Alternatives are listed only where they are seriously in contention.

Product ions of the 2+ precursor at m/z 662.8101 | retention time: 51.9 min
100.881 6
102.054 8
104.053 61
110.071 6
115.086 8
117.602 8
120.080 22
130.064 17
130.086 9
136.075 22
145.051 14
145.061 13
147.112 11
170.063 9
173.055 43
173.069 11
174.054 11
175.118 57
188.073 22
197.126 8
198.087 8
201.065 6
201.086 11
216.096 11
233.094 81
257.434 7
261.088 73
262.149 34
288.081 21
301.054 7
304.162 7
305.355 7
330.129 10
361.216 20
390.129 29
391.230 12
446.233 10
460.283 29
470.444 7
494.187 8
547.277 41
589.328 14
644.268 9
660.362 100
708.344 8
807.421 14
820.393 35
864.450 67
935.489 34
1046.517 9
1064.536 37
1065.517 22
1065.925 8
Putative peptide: MEEAGFITAAER
Match probability: 0.99
Modified residues: none
Monoisotopic mass: 1323.6129 Da
Error: -5.5 ppm
Bonds covered: 9 of 11
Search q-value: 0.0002
Protein: Penicillin-binding protein 1A (mrcA, A0A0K2GID9)
Position in protein: 247-258
Order not shown by the fragments: M1-E2
Labelled peaks:
100.881 6 (?)
102.054 8 (E immonium)
104.053 61 (M immonium)
110.071 6 (?)
115.086 8 (?)
117.602 8 (?)
120.080 22 (F immonium)
130.064 17 (?)
130.086 9 (?)
136.075 22 (?)
145.051 14 (?)
145.061 13 (?)
147.112 11 (?)
170.063 9 (?)
173.055 43 (?)
173.069 11 (?)
174.054 11 (?)
175.118 57 (y1)
188.073 22 (?)
197.126 8 (?)
198.087 8 (?)
201.065 6 (?)
201.086 11 (int(EA))
216.096 11 (?)
233.094 81 (a2)
257.434 7 (?)
261.088 73 (b2)
262.149 34 (?)
288.081 21 (?)
301.054 7 (?)
304.162 7 (y2)
305.355 7 (?)
330.129 10 (int(EEA))
361.216 20 (?)
390.129 29 (b3)
391.230 12 (?)
446.233 10 (y4)
460.283 29 (?)
470.444 7 (?)
494.187 8 (?)
547.277 41 (y5)
589.328 14 (?)
644.268 9 (?)
660.362 100 (y6)
708.344 8 (?)
807.421 14 (y7)
820.393 35 (?)
864.450 67 (y8)
935.489 34 (y9)
1046.517 9 (y10-18)
1064.536 37 (y10)
1065.517 22 (?)
1065.925 8 (?)

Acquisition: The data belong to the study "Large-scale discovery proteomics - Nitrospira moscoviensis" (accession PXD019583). The sample derives from Nitrospira moscoviensis. Recorded for this sample: run type: fraction series; strain: M-1; genome: NZ_CP011801.1; material: cells; medium: NOB mineral salts medium with nitrite; setting: membrane bioreactor, steady state; extract: soluble protein fraction, high pH reversed-phase fractionated; fraction: high pH fraction 2. Digested with trypsin. Run on Q Exactive.